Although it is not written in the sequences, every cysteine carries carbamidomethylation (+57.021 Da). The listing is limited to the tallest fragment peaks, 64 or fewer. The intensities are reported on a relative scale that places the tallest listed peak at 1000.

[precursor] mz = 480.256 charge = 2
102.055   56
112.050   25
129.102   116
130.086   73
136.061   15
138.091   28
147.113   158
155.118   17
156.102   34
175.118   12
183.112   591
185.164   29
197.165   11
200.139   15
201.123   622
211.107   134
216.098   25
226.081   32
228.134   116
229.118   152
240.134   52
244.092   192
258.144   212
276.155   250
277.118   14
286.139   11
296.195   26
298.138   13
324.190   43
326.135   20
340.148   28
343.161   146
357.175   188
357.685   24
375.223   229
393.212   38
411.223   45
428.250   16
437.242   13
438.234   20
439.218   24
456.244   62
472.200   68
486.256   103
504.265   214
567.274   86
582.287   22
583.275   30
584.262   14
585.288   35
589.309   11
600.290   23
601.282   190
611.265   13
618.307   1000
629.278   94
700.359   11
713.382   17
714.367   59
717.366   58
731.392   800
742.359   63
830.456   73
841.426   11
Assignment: EVINEVEK
Match probability: 99%
Formula: C41H70N10O16
Explained intensity: 80%
Bonds covered: 7 of 7
Order not shown by the fragments: none
Fragment matches: 147.11 (y1+) | 276.16 (y2+) | 375.22 (y3+) | 504.27 (y4+) | 618.31 (y5+) | 731.39 (y6+) | 830.46 (y7+) | 229.12 (b2+) | 456.24 (b4+) | 585.29 (b5+) | 129.10 (y1-H2O+) | 130.09 (y1-NH3+) | 258.14 (y2-H2O+) | 486.26 (y4-H2O+) | 601.28 (y5-NH3+) | 713.38 (y6-H2O+) | 714.37 (y6-NH3+) | 357.69 (y6-NH3++) | 211.11 (b2-H2O+) | 324.19 (b3-H2O+) | 438.23 (b4-H2O+) | 439.22 (b4-NH3+) | 567.27 (b5-H2O+) | 102.06 (a1+) | 201.12 (a2+) | 428.25 (a4+) | 200.14 (internal IN-CO) | 216.10 (internal NE-CO) | 226.08 (internal NE-H2O) | 228.13 (internal IN) | 244.09 (internal NE) | 343.16 (internal NEV) | 357.18 (internal INE) | 472.20 (internal NEVE)

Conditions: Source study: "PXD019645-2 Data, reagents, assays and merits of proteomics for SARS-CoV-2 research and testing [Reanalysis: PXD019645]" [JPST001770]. enzyme=trypsin. Measurements were performed with Orbitrap Fusion Lumos as the instrument.